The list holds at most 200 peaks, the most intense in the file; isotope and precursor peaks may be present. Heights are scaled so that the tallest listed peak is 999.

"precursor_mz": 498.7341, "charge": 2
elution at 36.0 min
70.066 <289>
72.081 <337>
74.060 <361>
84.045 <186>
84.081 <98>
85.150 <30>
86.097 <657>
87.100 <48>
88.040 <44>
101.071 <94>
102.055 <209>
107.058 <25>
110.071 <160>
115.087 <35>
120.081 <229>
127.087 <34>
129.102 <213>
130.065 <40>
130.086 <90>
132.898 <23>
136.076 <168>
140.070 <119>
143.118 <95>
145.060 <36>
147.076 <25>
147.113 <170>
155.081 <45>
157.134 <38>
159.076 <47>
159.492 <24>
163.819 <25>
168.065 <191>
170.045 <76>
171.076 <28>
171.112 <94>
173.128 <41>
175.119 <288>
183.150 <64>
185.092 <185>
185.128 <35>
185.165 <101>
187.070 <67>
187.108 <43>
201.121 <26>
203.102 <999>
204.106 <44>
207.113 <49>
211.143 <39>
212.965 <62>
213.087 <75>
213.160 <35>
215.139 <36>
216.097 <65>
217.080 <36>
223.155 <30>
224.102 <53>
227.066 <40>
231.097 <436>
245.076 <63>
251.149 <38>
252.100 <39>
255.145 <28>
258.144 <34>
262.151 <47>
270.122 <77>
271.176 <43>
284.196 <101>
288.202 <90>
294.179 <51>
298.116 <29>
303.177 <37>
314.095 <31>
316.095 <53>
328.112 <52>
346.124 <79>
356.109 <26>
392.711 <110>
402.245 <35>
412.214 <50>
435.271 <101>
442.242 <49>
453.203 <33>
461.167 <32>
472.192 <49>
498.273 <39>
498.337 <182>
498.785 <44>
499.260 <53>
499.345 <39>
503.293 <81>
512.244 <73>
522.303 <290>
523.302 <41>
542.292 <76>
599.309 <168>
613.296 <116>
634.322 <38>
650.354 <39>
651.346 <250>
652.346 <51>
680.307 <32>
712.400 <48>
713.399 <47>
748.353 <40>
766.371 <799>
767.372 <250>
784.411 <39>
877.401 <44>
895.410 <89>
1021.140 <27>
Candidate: TEDESFLR
How sure: almost certain
Not ruled out: n/a
Mods: none
Molecular formula: C42H65N11O17
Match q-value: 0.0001
Source protein: SURF1-like protein (SURF1, A0AAA9TQL6)
Location: 63-70
Protein's organism: Bos taurus
Observed mass: 995.454 Da
Residues the ladder does not order: none
Peak annotations: a1 = 74.060; Imm-E-H2O = 84.045; Imm-L/I = 86.097; Imm-L/I M+1 = 87.100; Imm-D = 88.040; Imm-E = 102.055; Imm-F = 120.081; y1 = 175.119; a2 = 203.102; a2 M+1 = 204.106; b2-H2O = 213.087; int. ES = 217.080; int. ED-H2O = 227.066; b2 = 231.097; int. ED = 245.076; y2-NH3 = 271.176; y2 = 288.202; b3-H2O = 328.112; b3 = 346.124; y3 = 435.271; y4 = 522.303; y4 M+1 = 523.302; y5-NH3 = 634.322; y5 = 651.346; y5 M+1 = 652.346; y6 = 766.371; y6 M+1 = 767.372; y7-H2O = 877.401; y7 = 895.410
Further peaks fit a co-eluting peptide: AVILGPPGSGK (2+, m/z 498.30): y1 = 147.113; b2 = 171.112; b3 = 284.196; y6 = 542.292; y7 = 599.309; y8 = 712.400

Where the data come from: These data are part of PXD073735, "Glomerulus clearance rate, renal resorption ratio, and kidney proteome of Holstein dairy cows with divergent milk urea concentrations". The material is from Bos taurus. The sample: strain: German Holstein; material: kidney cortex and medulla; medium: total mixed ration, 15% crude protein. Cleavage enzyme: trypsin. The experiment used Q Exactive HF as its mass spectrometer.